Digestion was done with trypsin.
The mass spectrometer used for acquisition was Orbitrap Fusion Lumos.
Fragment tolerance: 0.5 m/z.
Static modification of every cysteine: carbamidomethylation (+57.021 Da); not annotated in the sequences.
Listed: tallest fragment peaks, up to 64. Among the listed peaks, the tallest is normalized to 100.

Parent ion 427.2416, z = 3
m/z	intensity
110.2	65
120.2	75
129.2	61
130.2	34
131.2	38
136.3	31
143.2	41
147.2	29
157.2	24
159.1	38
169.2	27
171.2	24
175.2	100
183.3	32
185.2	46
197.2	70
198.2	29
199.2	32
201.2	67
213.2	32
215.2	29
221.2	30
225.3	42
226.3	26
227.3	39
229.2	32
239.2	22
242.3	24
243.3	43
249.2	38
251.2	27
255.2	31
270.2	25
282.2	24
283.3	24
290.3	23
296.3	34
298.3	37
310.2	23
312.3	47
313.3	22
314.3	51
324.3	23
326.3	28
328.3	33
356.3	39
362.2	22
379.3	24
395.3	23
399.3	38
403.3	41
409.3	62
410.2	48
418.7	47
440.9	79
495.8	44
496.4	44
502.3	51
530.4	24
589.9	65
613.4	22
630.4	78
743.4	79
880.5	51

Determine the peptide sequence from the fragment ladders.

Given a precursor m/z of 427.2416 and a charge of 3+, the neutral mass equals 1278.703 Da.

y series from the C-terminal end, starting value H2O + H+ (19.018):
y1 175.2: +156.2 = R
y2 290.3: +115.1 = D
y3 403.3: +113.0 = L/I
y4 502.3: +99.0 = V
y5 630.4: +128.1 = K/Q
y6 743.4: +113.0 = L/I
y7 880.5: +137.1 = H
The gap from the last y ion to the whole peptide (MH+) is 399.2, which corresponds to a gap (residues unknown)

Together the steps give {399.2}HL(K/Q)VLDR, with each open stretch written as its mass. L = Leu or Ile.

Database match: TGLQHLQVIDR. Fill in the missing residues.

- TGLQ: calculated 399.212, observed 399.2
Calculated mass 1278.704 Da; observed 1278.703 Da.

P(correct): 99%
Ion assignments:
  175.2 y1
  743.4 y6
  440.9 y7++
  630.4 y5
  110.2 Imm-H
  589.9 y10++
  502.3 y4
  880.5 y7
  403.3 y3
  131.2 a2
  159.1 b2
  290.3 y2
  613.4 y5-NH3